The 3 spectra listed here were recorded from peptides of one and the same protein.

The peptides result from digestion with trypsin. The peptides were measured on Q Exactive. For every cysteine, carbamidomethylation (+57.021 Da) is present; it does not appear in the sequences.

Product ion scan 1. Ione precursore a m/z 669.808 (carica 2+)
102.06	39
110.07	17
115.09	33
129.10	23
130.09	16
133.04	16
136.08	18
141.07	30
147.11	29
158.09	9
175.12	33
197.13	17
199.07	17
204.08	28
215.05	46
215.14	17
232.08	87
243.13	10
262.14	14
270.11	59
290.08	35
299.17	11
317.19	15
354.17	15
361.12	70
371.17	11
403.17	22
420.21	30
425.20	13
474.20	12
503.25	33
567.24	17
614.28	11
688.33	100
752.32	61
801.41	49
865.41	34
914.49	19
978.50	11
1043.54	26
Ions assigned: 147.11: y1, 262.14: y2, 420.21: y4, 567.24: y5, 752.32: y7, 865.41: y8, 978.50: y9, 232.08: b2, 361.12: b3, 474.20: b4, 129.10: y1-H2O, 130.09: y1-NH3, 503.25: y5-CH4SO, 688.33: y7-CH4SO, 801.41: y8-CH4SO, 914.49: y9-CH4SO, 1043.54: y10-CH4SO, 204.08: a2, 299.17: LGQ internal, 403.17: CEL internal, 102.06: immonium E, 133.04: immonium C(cam)
Proposed sequence: ACELLGQM[+15.9949]GTDK (99%)

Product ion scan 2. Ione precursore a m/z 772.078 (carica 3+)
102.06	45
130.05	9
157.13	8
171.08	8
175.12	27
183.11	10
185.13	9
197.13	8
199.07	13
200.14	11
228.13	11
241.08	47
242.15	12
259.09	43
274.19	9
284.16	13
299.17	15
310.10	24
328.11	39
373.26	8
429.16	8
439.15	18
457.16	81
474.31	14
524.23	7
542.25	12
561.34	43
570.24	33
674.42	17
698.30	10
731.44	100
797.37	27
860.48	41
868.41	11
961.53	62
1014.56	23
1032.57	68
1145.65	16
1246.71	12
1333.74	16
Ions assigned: 175.12: y1, 274.19: y2, 373.26: y3, 474.31: y4, 561.34: y5, 674.42: y6, 731.44: y7, 860.48: y8, 961.53: y9, 1032.57: y10, 1145.65: y11, 1246.71: y12, 1333.74: y13, 199.07: b2, 328.11: b3, 457.16: b4, 570.24: b5, 698.30: b6, 797.37: b7, 868.41: b8, 1014.56: y10-H2O, 310.10: b3-H2O, 439.15: b4-H2O, 171.08: a2, 429.16: a4, 542.25: a5, 157.13: AL-CO internal, 185.13: AL internal, 200.14: QV-CO internal, 228.13: QV internal, 241.08: EE-H2O internal, 242.15: IQ internal, 259.09: EE internal, 299.17: QVA internal, 102.06: immonium E
Proposed sequence: [-17.0265]-QSEEIQVALSTLATEGLSTVVR (99%)

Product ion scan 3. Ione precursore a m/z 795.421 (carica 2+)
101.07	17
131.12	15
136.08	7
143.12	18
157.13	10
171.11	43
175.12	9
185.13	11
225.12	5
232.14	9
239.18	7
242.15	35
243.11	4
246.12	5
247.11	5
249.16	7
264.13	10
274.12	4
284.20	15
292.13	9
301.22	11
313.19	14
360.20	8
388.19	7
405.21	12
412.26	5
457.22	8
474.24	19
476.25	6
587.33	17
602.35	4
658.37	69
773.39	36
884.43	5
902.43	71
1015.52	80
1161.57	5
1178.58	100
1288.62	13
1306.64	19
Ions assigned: 175.12: y1, 232.14: y2, 360.20: y3, 474.24: y4, 587.33: y5, 658.37: y6, 773.39: y7, 902.43: y8, 1015.52: y9, 1178.58: y10, 1306.64: y11, 171.11: b2, 284.20: b3, 412.26: b4, 457.22: y4-NH3, 884.43: y8-H2O, 1161.57: y10-NH3, 143.12: a2, 157.13: AL-CO internal, 185.13: AL internal, 242.15: LQ internal, 243.11: NQ internal, 264.13: QY-CO internal, 292.13: QY internal, 313.19: ALQ internal, 405.21: LQY internal, 476.25: ALQY internal, 136.08: immonium Y
Proposed sequence: VALQYIEDALNQGR (99%)

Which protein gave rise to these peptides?
HEAT repeat domain-containing protein (HMPREF9195_01524, A0AA87NPX7, Treponema medium).

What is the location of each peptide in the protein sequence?
VALQYIEDALNQGR (70-83), QSEEIQVALSTLATEGLSTVVR (84-105), ACELLGQMGTDK (121-132).

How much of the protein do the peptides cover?
48/249 residues (19%).